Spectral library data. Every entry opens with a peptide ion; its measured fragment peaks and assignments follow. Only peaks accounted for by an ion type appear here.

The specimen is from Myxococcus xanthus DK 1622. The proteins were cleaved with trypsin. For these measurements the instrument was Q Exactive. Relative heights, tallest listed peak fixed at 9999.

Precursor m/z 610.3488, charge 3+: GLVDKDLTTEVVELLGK
• (1316.726,435) [y12]
• (1201.706,289) [y11]
• (1171.615,364) [b11]
• (1088.621,602) [y10]
• (1072.552,1711) [b10]
• (1054.543,665) [b10-H2O]
• (987.574,1584) [y9]
• (943.512,606) [b9]
• (925.499,818) [b9-H2O]
• (886.525,2276) [y8]
• (868.516,403) [y8-H2O]
• (842.463,1167) [b8]
• (829.962,480) [y15++]
• (824.451,1127) [b8-H2O]
• (780.433,275) [y14++]
• (757.482,4829) [y7]
• (741.416,1736) [b7]
• (722.915,395) [y13++]
• (658.413,7685) [y6]
• (628.330,1503) [b6]
• (559.347,4599) [y5]
• (541.339,806) [y5-H2O]
• (536.780,281) [b10++]
• (527.775,471) [b10-H2O++]
• (513.306,540) [b5]
• (472.239,631) [int. DKDL]
• (463.253,523) [b9-H2O++]
• (457.230,373) [int. EVVE]
• (455.288,523) [int. VELL]
• (441.273,814) [int. VVEL]
• (430.303,3169) [y4]
• (385.206,545) [b4]
• (359.156,703) [int. DKD]
• (357.213,499) [a4]
• (343.200,578) [int. VDK]
• (342.203,2141) [int. VEL]
• (330.166,704) [int. DLT]
• (329.710,413) [y6++]
• (328.187,1378) [int. LVD]
• (317.218,4138) [y3]
• (270.181,781) [b3]
• (244.129,1216) [int. DK]
• (243.134,820) [int. EL]
• (231.098,2026) [int. TE]
• (229.118,2705) [int. DL]
• (215.139,429) [int. LT]
• (215.104,319) [int. VD]
• (213.087,399) [int. TE-H2O]
• (204.134,5786) [y2]
• (203.103,1308) [int. TT]
• (201.124,1352) [int. DL-CO]
• (199.144,901) [int. VV]
• (187.108,434) [y2-NH3]
• (186.124,995) [y2-H2O]
• (185.092,758) [int. TT-H2O]
• (171.149,1035) [int. VV-CO]
• (171.113,4162) [b2]
• (147.113,1127) [y1]
• (143.118,9999) [a2]
• (130.086,754) [y1-NH3]
• (129.102,3357) [y1-H2O]
P(correct): 0.99

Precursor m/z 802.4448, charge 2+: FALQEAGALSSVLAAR
• (1272.691,2477) [y13]
• (1255.665,823) [y13-NH3]
• (1144.632,7865) [y12]
• (1126.623,615) [y12-H2O]
• (1015.589,8676) [y11]
• (944.552,9999) [y10]
• (887.533,1805) [y9]
• (816.496,4274) [y8]
• (703.409,4653) [y7]
• (660.336,814) [b6]
• (627.840,1921) [y13-H2O++]
• (616.379,1561) [y6]
• (589.297,680) [b5]
• (529.345,646) [y5]
• (460.255,778) [b4]
• (443.229,266) [b4-NH3]
• (442.232,895) [int. ALQE]
• (430.279,1136) [y4]
• (371.192,967) [int. LQE]
• (332.196,1913) [b3]
• (329.147,1251) [int. QEA]
• (317.193,1278) [y3]
• (313.187,870) [int. ALQ]
• (311.136,368) [int. QEA-H2O]
• (272.160,611) [int. ALS]
• (258.108,1887) [int. QE]
• (254.150,318) [int. ALS-H2O]
• (246.156,1059) [y2]
• (242.150,4157) [int. LQ]
• (240.097,695) [int. QE-H2O]
• (230.113,356) [int. QE-CO]
• (219.113,5761) [b2]
• (201.124,745) [int. LS]
• (191.118,1979) [a2]
• (187.107,260) [int. SV]
• (185.129,718) [int. AL]
• (175.119,2519) [y1]
• (173.129,342) [int. LS-CO]
• (169.098,289) [int. SV-H2O]
• (157.133,595) [int. AL-CO]
• (120.081,4855) [F immonium]
P(correct): 0.99

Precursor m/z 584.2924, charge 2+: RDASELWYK
• (1021.472,1983) [b8]
• (1011.480,115) [y8]
• (993.480,2338) [a8]
• (896.451,100) [y7]
• (858.409,7199) [b7]
• (841.380,396) [b7-NH3]
• (830.414,3779) [a7]
• (672.330,7422) [b6]
• (655.303,406) [b6-NH3]
• (644.337,1211) [a6]
• (609.339,331) [y4]
• (575.779,734) [prec-NH3++]
• (575.286,150) [prec-H2O++]
• (559.247,3383) [b5]
• (542.222,272) [b5-NH3]
• (531.251,479) [a5]
• (496.257,953) [y3]
• (479.226,117) [y3-NH3]
• (429.709,354) [b7++]
• (310.176,6055) [y2]
• (300.172,284) [int. LW]
• (293.150,246) [y2-NH3]
• (292.166,882) [y2-H2O]
• (272.134,453) [b2]
• (159.092,9033) [W immonium]
• (147.113,7612) [y1]
• (136.076,9999) [Y immonium]
• (130.086,4400) [y1-NH3]
• (129.102,8133) [y1-H2O]
• (112.087,132) [R-NH3 immonium]
• (102.056,138) [E immonium]
• (101.108,450) [K immonium]
• (86.097,3060) [L/I immonium]
• (84.081,6234) [K-NH3 immonium]
P(correct): 0.99

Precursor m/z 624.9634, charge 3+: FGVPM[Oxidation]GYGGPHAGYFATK
• (1325.624,1710) [y13]
• (1105.539,1474) [y11]
• (991.507,1118) [y9]
• (785.359,5936) [y15++]
• (757.387,2505) [y7]
• (753.358,4685) [y15-CH4SO++]
• (736.835,2267) [y14++]
• (704.835,2088) [y14-CH4SO++]
• (686.344,2501) [y6]
• (663.317,3572) [y13++]
• (523.910,8962) [y15+++]
• (466.265,1028) [y4]
• (319.197,1066) [y3]
• (304.165,1120) [b3]
• (276.168,1707) [a3]
• (248.160,2824) [y2]
• (205.097,9999) [b2]
• (177.102,1829) [a2]
• (147.113,3558) [y1]
• (136.076,2396) [Y immonium]
• (130.086,2282) [y1-NH3]
• (129.102,6280) [y1-H2O]
P(correct): 0.99

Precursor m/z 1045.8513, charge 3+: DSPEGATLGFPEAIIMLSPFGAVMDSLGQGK
• (1750.886,518) [y17]
• (1637.808,1062) [y16]
• (1629.792,284) [b16]
• (1506.761,1313) [y15]
• (1498.742,820) [b15]
• (1393.678,4433) [y14]
• (1385.659,1926) [b14]
• (1375.672,284) [y14-H2O]
• (1367.646,531) [b14-H2O]
• (1306.646,9999) [y13]
• (1289.626,522) [y13-NH3]
• (1288.635,511) [y13-H2O]
• (1272.576,1886) [b13]
• (1254.562,385) [b13-H2O]
• (1209.593,1279) [y12]
• (1201.537,314) [b12]
• (1062.524,2722) [y11]
• (1005.499,1109) [y10]
• (975.442,2497) [b10]
• (957.429,1398) [b10-H2O]
• (947.446,248) [a10]
• (934.465,1930) [y9]
• (835.397,3029) [y8]
• (828.371,804) [b9]
• (810.356,450) [b9-H2O]
• (771.351,1301) [b8]
• (753.341,1598) [b8-H2O]
• (704.357,1714) [y7]
• (697.343,703) [y14++]
• (658.266,736) [b7]
• (655.348,884) [int. PEAIIM]
• (653.826,2386) [y13++]
• (640.255,763) [b7-H2O]
• (603.291,296) [int. PFGAVM]
• (589.331,2048) [y6]
• (569.290,260) [int. PEGATL]
• (557.220,1687) [b6]
• (539.210,701) [b6-H2O]
• (524.310,855) [int. PEAII]
• (502.300,601) [y5]
• (486.184,354) [b5]
• (472.256,767) [int. PFGAV]
• (429.161,313) [b4]
• (411.224,1246) [int. PEAI]
• (389.216,1719) [y4]
• (373.187,1087) [int. PFGA]
• (358.215,239) [int. IIM]
• (355.161,720) [int. PEGA]
• (332.195,326) [y3]
• (332.163,486) [int. MLS]
• (315.166,344) [y3-NH3]
• (302.150,839) [int. GFP]
• (298.140,1582) [int. PEA]
• (284.124,591) [int. PEG]
• (282.108,230) [b3-H2O]
• (245.131,1339) [int. FP]
• (227.103,1391) [int. PE]
• (217.135,1533) [int. FP-CO]
P(correct): 0.99